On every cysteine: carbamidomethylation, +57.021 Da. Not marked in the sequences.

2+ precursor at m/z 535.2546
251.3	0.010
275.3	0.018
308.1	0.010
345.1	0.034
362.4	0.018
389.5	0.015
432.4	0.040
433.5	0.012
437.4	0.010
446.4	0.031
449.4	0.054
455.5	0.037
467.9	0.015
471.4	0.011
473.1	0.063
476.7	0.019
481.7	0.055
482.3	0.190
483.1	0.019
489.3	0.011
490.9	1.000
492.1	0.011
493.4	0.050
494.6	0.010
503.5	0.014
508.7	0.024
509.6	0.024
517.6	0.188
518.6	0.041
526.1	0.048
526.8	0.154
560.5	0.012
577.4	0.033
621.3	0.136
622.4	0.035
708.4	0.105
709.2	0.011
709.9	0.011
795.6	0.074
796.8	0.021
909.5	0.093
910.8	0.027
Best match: HLGGGAQSSNAA
Assignment confidence: 99%
PTMs: none | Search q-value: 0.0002 | Source protein: Transporter, MotA/TolQ/ExbB proton channel family (MXAN_1448, Q1DCB8) | Position in protein: 216-227 | Species: Myxococcus xanthus | Observed mass: 1068.495 Da | Stretches of unproven order: H1-A6
Interpreted peaks:
* 490.9 = b11^2+
* 621.3 = b7
* 708.4 = b8
* 909.5 = b10
* 795.6 = b9
* 449.4 = y5
* 493.4 = b6
* 432.4 = y5-NH3
* 622.4 = b7 M+1
* 345.1 = y4-NH3
* 577.4 = y6
* 796.8 = b9 M+1
* 433.5 = y5-NH3 M+1
* 709.2 = b8 M+1

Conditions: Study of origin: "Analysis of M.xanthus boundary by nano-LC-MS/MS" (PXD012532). The sample material stems from Myxococcus xanthus DK 1622. Sample details: strain: DK1622; material: colony cells from interaction zone; medium: CTT agar (1.5%); pairing: wild type with wild type (non-boundary); genotype: wild type. enzyme=trypsin. The fragmentation method was CID, and the measurements were made on LTQ Orbitrap Velos. Fragments were measured at unit resolution, so match them within 0.5 m/z.